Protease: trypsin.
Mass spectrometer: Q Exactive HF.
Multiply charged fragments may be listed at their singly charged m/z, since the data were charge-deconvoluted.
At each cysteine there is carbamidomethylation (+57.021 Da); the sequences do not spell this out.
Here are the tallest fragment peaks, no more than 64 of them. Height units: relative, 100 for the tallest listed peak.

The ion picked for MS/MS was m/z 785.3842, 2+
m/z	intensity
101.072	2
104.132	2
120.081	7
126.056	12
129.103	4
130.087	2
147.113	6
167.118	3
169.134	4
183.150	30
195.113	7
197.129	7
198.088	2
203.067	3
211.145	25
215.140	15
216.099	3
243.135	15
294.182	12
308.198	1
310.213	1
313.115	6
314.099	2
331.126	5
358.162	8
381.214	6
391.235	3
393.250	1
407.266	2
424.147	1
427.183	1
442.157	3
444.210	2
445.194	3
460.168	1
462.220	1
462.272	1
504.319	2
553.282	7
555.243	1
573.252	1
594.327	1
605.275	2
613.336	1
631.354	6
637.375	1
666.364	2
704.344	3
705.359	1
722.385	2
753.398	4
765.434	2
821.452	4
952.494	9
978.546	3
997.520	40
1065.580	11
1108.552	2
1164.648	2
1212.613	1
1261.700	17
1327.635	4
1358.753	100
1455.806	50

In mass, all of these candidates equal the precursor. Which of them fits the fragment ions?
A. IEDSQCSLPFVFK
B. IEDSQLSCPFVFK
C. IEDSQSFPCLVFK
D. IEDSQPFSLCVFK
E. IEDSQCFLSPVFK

Select D (IEDSQPFSLCVFK).

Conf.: very high, 99%
Labelled peaks: 101.07 is immonium Q; 120.08 is immonium F; 129.10 is y1-H2O; 130.09 is y1-NH3; 147.11 is y1; 215.14 is a2; 243.14 is b2; 294.18 is y2; 313.12 is int(DSQ-H2O); 331.13 is int(DSQ); 358.16 is b3; 393.25 is y3; 427.18 is b4-H2O; 445.19 is b4; 460.17 is int(EDSQ); 553.28 is y4; 555.24 is b5-H2O; 573.25 is b5; 605.28 is int(PFSLC); 666.36 is y5; 704.34 is int(PFSLCV); 753.40 is y6; 997.52 is y8; 1108.55 is y9-NH3; 1212.61 is y10; 1327.64 is y11